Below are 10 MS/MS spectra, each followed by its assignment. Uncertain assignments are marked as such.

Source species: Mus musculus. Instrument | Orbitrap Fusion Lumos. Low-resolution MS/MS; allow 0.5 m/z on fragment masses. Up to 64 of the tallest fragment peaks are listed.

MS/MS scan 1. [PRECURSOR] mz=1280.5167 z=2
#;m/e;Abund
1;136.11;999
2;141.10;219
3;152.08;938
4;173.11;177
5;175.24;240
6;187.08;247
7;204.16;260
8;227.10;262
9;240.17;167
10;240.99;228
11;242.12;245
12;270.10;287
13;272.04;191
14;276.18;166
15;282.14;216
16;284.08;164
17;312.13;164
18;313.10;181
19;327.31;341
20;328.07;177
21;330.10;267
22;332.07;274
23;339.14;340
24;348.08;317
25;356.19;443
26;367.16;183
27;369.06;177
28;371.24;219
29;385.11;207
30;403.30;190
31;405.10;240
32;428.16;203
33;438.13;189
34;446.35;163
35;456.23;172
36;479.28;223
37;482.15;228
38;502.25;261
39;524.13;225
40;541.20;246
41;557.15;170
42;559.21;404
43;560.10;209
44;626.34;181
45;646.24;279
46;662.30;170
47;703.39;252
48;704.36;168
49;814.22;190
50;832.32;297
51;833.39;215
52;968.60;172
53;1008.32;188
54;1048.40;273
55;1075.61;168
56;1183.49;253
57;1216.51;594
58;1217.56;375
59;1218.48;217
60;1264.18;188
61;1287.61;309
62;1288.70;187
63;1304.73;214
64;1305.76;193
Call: no reliable match
Observed mass: 2559.019 Da

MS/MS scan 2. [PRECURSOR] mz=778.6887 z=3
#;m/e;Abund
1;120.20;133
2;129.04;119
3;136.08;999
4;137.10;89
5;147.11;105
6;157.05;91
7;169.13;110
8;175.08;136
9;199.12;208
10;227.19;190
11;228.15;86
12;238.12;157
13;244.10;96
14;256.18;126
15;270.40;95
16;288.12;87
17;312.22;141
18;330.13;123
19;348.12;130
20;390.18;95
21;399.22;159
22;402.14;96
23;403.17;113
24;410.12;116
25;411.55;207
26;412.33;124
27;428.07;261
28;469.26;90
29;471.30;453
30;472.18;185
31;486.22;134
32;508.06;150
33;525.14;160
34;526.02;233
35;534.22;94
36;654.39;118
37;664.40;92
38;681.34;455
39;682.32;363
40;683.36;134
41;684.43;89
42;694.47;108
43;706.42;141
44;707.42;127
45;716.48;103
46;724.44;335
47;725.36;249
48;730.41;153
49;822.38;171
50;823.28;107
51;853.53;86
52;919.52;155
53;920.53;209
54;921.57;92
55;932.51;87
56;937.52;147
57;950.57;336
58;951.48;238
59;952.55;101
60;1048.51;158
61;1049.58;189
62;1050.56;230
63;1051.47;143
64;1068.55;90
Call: SPVDSPVPASMFAPEPSS[+79.9663]PGAAR [fairly high, 90%] / SPVDSPVPASMFAPEPS[+79.9663]SPGAAR [very low, 10%]
Positional isomers that this scan does not fully resolve.
Mods: phosphorylation on S18 | Molecular formula: C98H153N26O36PS | Matched intensity: 38% | Observed mass: 2333.044 Da
Fragment assignments under the best match:
120.20 → imm(F)
157.05 → a(2) or y(1)-H2O
175.08 → y(1)
256.18 → a(3)
399.22 → b(4)
471.30 → y(5)
472.18 → y(5) isotope
486.22 → b(5)
654.39 → a(7)
664.40 → b(7)-H2O
724.44 → y(8)-H3PO4
725.36 → y(7)
822.38 → y(8)
823.28 → y(8) isotope
853.53 → y(9)-H3PO4
919.52 → b(10)-H2O or y(19)-H3PO4^2+
937.52 → b(10)
950.57 → y(10)-H3PO4
951.48 → y(9)
952.55 → y(9) isotope
1048.51 → y(10)
1050.56 → b(11)-H2O
1051.47 → b(11)-H2O isotope
1068.55 → b(11)

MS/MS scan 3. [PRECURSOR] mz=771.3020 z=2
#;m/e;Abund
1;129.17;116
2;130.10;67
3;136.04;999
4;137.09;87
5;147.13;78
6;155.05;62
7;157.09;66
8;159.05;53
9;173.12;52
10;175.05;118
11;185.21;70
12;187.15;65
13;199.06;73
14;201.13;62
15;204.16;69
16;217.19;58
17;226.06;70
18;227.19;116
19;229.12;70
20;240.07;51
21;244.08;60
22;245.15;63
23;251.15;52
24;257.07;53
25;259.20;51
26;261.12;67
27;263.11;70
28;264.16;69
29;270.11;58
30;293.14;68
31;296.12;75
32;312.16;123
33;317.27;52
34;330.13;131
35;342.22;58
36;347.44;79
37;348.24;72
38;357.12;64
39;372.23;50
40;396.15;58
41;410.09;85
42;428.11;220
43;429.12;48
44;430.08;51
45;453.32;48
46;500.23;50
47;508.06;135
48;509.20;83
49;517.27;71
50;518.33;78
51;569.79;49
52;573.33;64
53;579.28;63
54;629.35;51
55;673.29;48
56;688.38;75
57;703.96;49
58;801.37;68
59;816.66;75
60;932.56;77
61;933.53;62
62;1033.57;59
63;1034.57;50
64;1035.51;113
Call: SSS[+79.9663]S[+79.9663]TMLDGAGALGK [very low, 25%] / SS[+79.9663]SS[+79.9663]TMLDGAGALGK [very low, 20%] / S[+79.9663]SSS[+79.9663]TMLDGAGALGK [very low, 15%] / SSS[+79.9663]ST[+79.9663]MLDGAGALGK [very low, 15%]
Positional isomers that this scan does not fully resolve.
Observed mass: 1540.589 Da
Fragment assignments under the best match:
129.17 → y(1)-H2O
157.09 → b(2)-H2O
175.05 → b(2)
187.15 → y(2)-NH3
204.16 → y(2)
244.08 → b(3)-H3PO4
317.27 → y(3)
342.22 → b(3)
517.27 → y(11)^2+
573.33 → y(7)
688.38 → y(8)
801.37 → y(9)
932.56 → y(10)
1033.57 → y(11)

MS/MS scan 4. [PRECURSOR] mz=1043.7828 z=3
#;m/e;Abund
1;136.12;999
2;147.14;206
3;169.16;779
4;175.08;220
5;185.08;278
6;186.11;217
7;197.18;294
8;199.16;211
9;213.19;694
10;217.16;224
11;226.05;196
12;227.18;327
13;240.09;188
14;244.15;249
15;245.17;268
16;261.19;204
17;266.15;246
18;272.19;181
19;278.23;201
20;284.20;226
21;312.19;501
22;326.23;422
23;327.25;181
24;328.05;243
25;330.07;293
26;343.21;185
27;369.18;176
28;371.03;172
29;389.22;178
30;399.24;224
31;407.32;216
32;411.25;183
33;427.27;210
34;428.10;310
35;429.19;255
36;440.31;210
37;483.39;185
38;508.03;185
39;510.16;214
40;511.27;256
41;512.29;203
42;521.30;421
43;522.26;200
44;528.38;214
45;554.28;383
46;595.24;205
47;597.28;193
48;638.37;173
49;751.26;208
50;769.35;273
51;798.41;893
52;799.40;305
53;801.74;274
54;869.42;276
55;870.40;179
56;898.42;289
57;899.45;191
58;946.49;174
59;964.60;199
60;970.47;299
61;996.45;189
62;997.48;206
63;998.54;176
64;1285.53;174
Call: SPVDES[+79.9663]GDEVQDPDVPVENATAPFFEMK [low, 55%] / SPVDESGDEVQDPDVPVENAT[+79.9663]APFFEMK [low, 40%]
Positional isomers that this scan does not fully resolve.
Observed mass: 3128.327 Da
Fragment assignments under the best match:
147.14 → y(1)
185.08 → b(2)
266.15 → b(3)-H2O
278.23 → y(2)
284.20 → b(3)
389.22 → y(3)-H2O
399.24 → b(4)
407.32 → y(3)
510.16 → b(5)-H2O
521.30 → y(9)^2+
554.28 → y(4)
597.28 → b(6)-H3PO4
769.35 → b(8)-H3PO4
798.41 → y(6)
799.40 → y(6) isotope
869.42 → y(7)
870.40 → y(7) isotope
898.42 → b(9)-H3PO4
899.45 → b(9)-H3PO4 isotope
970.47 → y(8)
997.48 → b(10)-H3PO4

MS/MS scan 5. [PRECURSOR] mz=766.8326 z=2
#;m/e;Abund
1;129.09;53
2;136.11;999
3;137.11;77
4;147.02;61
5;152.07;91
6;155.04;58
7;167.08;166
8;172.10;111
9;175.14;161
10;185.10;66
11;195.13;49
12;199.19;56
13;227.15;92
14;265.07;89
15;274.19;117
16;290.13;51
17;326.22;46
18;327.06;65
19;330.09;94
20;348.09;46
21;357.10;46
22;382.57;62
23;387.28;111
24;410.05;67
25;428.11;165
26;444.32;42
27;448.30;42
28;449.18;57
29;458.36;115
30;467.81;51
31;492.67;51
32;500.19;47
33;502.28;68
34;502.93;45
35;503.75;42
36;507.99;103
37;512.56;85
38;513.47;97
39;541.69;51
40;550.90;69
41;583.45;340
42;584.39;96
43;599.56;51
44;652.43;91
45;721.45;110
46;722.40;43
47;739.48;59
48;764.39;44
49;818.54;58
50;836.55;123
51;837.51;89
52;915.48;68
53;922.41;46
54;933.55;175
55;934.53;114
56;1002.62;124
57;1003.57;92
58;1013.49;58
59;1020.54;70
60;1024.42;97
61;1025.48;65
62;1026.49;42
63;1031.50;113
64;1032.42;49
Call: GNYPS[+79.9663]PSS[+79.9663]PVIVR [fairly high, 90%] / GNYPS[+79.9663]PS[+79.9663]SPVIVR [very low, 5%]
Positional isomers that this scan does not fully resolve.
Mods: phosphorylation on S5 and phosphorylation on S8 | Molecular formula: C61H99N17O25P2 | Matched intensity: 42% | Observed mass: 1531.651 Da
Fragment assignments under the best match:
136.11 → imm(Y)
155.04 → b(2)-NH3
172.10 → b(2)
175.14 → y(1)
274.19 → y(2)
387.28 → y(3)
467.81 → y(8)^2+
502.28 → y(9)-H3PO4^2+
550.90 → y(10)-H3PO4^2+
583.45 → y(5)
584.39 → y(5) isotope
652.43 → y(6)-H3PO4
739.48 → y(7)-H3PO4
836.55 → y(8)-H3PO4
934.53 → y(8)

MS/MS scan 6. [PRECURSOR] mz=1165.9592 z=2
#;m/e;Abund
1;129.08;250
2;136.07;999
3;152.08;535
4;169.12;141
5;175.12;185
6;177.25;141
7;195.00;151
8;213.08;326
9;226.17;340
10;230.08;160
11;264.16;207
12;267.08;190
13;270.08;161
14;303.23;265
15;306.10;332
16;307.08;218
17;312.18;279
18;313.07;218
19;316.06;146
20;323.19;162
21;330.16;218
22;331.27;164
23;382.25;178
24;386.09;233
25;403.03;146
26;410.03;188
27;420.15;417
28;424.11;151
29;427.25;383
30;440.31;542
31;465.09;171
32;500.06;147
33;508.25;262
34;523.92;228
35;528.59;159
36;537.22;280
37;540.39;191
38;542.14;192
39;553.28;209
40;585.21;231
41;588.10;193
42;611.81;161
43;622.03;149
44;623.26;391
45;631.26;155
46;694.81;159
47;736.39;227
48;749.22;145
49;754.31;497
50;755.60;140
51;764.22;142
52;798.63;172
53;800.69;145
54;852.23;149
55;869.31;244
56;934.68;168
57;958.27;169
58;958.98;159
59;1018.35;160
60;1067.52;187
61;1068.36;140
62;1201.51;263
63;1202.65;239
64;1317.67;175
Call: NS[+79.9663]QDIT[+79.9663]PVDNSMDSNIHQR [fairly high, 90%]
Mods: phosphorylation on S2 and phosphorylation on T6 | Molecular formula: C86H141N29O41P2S | Matched intensity: 28% | Observed mass: 2329.904 Da
Fragment assignments:
175.12 → y(1)
264.16 → b(2)-H2O
303.23 → y(2)
312.18 → b(3)-H3PO4
382.25 → a(3)
410.03 → b(3)
427.25 → b(4)-H3PO4
440.31 → y(3)
540.39 → b(5)-H3PO4
553.28 → y(4)
736.39 → y(6)-H2O
754.31 → y(6)
869.31 → y(7)
1201.51 → y(10)
1202.65 → y(10) isotope

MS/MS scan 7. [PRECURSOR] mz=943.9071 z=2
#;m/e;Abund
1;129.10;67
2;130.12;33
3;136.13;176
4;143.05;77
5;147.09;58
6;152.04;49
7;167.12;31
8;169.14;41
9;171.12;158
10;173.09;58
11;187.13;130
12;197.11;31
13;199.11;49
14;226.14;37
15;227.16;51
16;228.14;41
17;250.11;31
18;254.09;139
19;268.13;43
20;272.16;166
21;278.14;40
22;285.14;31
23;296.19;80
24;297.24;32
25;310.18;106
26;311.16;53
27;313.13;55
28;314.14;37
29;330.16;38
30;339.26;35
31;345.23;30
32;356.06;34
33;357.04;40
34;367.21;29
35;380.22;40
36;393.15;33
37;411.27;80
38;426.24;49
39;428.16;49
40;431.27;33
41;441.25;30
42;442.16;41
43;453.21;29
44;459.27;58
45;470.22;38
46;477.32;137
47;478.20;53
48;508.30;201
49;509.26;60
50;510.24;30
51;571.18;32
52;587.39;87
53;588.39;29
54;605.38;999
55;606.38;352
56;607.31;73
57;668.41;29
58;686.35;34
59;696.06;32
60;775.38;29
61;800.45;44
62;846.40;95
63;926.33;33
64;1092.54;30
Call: VATLNS[+79.9663]EEENDPPTYK [fairly high, 95%]
Mods: phosphorylation on S6 | Molecular formula: C77H120N19O34P | Matched intensity: 57% | Observed mass: 1885.800 Da
Fragment assignments:
129.10 → y(1)-H2O
136.13 → imm(Y)
143.05 → a(2)
147.09 → y(1)
171.12 → b(2)
254.09 → b(3)-H2O
272.16 → b(3)
310.18 → y(2)
367.21 → b(4)-H2O
393.15 → y(3)-H2O
411.27 → y(3)
508.30 → y(4)
509.26 → y(4) isotope
587.39 → y(5)-H2O
605.38 → y(5)
606.38 → y(5) isotope
1092.54 → y(9)

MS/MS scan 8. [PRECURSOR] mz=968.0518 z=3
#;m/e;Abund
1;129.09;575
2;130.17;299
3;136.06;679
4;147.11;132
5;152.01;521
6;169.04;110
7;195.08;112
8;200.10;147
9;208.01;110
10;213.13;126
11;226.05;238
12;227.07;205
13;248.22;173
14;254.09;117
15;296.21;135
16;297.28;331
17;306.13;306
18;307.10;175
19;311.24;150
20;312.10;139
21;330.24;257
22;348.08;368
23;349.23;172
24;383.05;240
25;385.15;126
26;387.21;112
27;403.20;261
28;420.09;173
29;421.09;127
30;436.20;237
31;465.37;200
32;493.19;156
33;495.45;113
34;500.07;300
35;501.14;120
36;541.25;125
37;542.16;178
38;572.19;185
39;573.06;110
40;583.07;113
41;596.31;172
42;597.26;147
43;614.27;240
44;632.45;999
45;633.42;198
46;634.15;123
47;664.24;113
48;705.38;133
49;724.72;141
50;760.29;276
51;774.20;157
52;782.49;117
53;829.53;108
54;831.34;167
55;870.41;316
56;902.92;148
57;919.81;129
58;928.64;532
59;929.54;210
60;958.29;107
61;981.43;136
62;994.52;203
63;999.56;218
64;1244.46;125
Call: KAESSSDSSDSDS[+79.9663]S[+79.9663]EDEAPAKPVSTTK [very low, 20%] / KAESSSDSSDS[+79.9663]DSS[+79.9663]EDEAPAKPVSTTK [very low, 15%] / KAESSSDSSDS[+79.9663]DS[+79.9663]SEDEAPAKPVSTTK [very low, 15%] / KAESSSDS[+79.9663]SDS[+79.9663]DSSEDEAPAKPVSTTK [very low, 5%]
Positional isomers that this scan does not fully resolve.
Observed mass: 2901.134 Da
Fragment assignments under the best match:
129.09 → y(1)-H2O
147.11 → y(1)
200.10 → b(2)
248.22 → y(2)
311.24 → b(3)-H2O
436.20 → y(4)
541.25 → b(11)^2+
632.45 → y(6)
705.38 → b(7)
760.29 → y(7)
831.34 → y(8)
928.64 → y(9)
929.54 → y(9) isotope
994.52 → b(10)
999.56 → y(10)
1244.46 → y(23)^2+

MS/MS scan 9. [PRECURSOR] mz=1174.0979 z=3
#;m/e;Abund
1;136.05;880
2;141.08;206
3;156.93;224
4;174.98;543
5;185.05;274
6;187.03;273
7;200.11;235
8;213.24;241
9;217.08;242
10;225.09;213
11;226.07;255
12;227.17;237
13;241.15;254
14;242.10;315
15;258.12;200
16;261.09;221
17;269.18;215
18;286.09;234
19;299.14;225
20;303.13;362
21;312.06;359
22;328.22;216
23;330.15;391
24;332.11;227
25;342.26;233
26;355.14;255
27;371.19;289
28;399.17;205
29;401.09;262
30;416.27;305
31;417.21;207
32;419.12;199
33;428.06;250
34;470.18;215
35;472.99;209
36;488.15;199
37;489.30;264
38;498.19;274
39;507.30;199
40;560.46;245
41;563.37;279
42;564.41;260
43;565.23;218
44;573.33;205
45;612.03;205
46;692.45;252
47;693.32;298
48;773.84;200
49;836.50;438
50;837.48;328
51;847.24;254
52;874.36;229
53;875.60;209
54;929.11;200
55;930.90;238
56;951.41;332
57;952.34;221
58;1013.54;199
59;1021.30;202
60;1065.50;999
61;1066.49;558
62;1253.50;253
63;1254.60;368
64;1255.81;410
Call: no confident match
Observed mass: 3519.272 Da

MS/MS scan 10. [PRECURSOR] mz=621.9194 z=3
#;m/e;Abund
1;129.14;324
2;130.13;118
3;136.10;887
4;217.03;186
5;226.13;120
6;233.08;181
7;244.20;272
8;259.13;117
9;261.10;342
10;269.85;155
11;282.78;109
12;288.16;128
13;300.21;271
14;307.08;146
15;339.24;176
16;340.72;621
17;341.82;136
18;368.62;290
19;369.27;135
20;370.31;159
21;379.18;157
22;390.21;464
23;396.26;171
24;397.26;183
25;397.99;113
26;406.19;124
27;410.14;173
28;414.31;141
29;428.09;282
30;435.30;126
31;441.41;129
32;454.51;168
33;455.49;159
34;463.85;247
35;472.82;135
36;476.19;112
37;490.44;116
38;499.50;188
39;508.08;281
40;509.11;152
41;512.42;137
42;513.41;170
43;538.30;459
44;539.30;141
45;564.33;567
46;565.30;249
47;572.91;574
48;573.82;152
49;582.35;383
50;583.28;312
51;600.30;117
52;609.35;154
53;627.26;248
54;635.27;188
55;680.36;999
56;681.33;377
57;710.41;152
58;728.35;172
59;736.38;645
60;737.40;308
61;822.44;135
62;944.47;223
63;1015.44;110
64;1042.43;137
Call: KEGDGS[+79.9663]ATTDAAPATS[+79.9663]PK [low, 40%] / KEGDGSAT[+79.9663]TDAAPATS[+79.9663]PK [very low, 30%] / KEGDGSATT[+79.9663]DAAPATS[+79.9663]PK [very low, 15%]
Positional isomers that this scan does not fully resolve.
Observed mass: 1862.736 Da
Fragment assignments under the best match:
129.14 → y(1)-H2O
226.13 → y(2)-H2O
244.20 → y(2)
340.72 → y(6)^2+
472.82 → b(10)-H3PO4^2+
512.42 → y(4)
582.35 → y(6)-H3PO4
627.26 → b(7)-H3PO4
680.36 → y(6)
681.33 → y(6) isotope
728.35 → b(8)-H3PO4
822.44 → y(8)
944.47 → b(10)-H3PO4
1015.44 → b(11)-H3PO4
1042.43 → b(10)